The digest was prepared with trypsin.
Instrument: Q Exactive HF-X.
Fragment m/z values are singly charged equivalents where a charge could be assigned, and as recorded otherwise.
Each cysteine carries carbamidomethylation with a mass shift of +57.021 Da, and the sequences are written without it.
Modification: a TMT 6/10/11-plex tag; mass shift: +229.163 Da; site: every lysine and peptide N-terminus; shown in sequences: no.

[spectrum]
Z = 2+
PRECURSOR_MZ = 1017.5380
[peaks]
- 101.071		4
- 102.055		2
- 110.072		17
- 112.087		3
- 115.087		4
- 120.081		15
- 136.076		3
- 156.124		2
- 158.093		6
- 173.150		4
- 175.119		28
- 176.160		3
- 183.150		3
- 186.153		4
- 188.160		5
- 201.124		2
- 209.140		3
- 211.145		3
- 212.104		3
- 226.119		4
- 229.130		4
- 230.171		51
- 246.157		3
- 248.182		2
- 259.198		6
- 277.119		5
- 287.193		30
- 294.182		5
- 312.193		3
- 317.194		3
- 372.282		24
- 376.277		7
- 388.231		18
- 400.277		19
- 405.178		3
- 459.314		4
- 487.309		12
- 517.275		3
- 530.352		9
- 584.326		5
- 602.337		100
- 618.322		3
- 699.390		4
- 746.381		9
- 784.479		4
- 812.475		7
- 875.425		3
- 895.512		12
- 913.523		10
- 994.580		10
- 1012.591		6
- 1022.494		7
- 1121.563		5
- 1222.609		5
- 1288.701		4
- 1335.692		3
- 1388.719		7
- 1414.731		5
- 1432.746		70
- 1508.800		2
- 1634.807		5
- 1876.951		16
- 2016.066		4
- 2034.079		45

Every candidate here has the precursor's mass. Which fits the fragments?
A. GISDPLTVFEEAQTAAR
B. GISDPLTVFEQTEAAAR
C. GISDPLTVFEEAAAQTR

Option B. Totals of matched b and y ions: 20 for A, 23 for B and 18 for C.

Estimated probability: 99%
Peak assignments:
- imm. Q, 101.071
- imm. E, 102.055
- imm. R-17, 112.087
- imm. F, 120.081
- y1-17, 158.093
- y1, 175.119
- int. PL-28, 183.150
- int. IS, 201.124
- int. PL, 211.145
- y2-17, 229.130
- whole tag, 230.171
- y2, 246.157
- a1, 259.198
- int. FE, 277.119
- b1, 287.193
- int. PLT-18, 294.182
- int. PLT, 312.193
- y3, 317.194
- a2, 372.282
- y4, 388.231
- b2, 400.277
- int. FEQ, 405.178
- a3, 459.314
- b3, 487.309
- y5, 517.275
- b4-18, 584.326
- b4, 602.337
- y6, 618.322
- b5, 699.390
- y7, 746.381
- a6, 784.479
- b6, 812.475
- y8, 875.425
- b7-18, 895.512
- b7, 913.523
- b8-18, 994.580
- b8, 1012.591
- y9, 1022.494
- y10, 1121.563
- y11, 1222.609
- b10, 1288.701
- y12, 1335.692
- y13-18, 1414.731
- y13, 1432.746
- y15, 1634.807
- parent, 2034.079